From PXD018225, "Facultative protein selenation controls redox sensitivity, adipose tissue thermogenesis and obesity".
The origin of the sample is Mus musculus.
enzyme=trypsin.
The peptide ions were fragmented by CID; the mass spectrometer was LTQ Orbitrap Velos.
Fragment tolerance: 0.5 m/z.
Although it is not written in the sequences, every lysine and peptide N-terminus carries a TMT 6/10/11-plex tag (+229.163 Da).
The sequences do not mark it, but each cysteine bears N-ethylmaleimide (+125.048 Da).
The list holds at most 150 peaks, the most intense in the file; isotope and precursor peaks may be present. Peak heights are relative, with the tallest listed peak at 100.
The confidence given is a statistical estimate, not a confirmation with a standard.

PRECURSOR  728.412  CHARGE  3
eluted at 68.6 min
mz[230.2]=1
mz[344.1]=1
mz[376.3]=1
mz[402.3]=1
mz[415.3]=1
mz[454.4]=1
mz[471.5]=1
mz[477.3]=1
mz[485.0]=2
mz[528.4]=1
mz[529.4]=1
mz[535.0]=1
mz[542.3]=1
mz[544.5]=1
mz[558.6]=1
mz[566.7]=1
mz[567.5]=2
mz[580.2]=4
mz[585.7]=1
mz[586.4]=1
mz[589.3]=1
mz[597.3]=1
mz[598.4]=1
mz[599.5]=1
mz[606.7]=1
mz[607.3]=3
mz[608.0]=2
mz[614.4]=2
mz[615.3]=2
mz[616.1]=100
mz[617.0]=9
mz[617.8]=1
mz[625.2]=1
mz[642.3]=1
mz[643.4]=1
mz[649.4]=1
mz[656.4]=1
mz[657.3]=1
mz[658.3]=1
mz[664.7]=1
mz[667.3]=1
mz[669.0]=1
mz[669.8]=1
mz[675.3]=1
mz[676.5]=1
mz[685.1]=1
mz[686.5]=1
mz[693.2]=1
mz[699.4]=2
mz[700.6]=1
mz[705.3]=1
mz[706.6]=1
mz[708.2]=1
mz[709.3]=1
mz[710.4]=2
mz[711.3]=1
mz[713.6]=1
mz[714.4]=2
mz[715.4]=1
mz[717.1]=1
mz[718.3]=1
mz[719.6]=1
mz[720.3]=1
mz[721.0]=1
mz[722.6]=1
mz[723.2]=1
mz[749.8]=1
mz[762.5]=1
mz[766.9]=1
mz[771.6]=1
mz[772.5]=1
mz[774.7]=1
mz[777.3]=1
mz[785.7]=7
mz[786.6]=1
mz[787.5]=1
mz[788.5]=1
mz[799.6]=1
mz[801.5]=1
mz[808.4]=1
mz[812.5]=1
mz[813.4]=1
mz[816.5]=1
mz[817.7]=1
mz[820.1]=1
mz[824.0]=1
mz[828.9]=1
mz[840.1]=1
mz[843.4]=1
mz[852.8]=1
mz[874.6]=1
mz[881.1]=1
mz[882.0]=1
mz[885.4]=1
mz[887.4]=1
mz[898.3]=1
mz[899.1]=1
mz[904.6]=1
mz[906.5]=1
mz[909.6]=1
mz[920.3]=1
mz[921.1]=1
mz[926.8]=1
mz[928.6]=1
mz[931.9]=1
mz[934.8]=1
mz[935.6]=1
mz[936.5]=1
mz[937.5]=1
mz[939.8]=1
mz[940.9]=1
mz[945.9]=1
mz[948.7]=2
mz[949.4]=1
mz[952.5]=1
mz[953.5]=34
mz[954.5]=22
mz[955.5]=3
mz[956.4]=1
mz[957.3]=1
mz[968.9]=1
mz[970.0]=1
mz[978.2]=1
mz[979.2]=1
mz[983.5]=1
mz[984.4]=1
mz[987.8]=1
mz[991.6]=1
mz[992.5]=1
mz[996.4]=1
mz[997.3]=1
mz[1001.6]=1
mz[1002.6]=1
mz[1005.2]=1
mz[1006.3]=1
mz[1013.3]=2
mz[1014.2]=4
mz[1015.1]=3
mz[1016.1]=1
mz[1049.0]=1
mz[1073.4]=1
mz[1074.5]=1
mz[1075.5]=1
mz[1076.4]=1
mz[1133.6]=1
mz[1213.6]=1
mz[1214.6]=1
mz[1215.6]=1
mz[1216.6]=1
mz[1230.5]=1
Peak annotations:
953.5  y8
699.4  b5
616.1  b9 2+
785.7  b12 2+ +PEI
700.6  b5 isotope
954.5  y8 isotope
Sequence: NALNGIRFDPEIPQTLR [very high]
Elemental formula: C94[13C]4H160N27[15N]O28
Calculated monoisotopic mass: 2182.2061 Da
Explained intensity: 60%
Cleavages seen: 3 of 16
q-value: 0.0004
Source protein: RNA-binding protein with multiple splicing (Rbpms, Q9WVB0)
Location: 79-95
Species: Mus musculus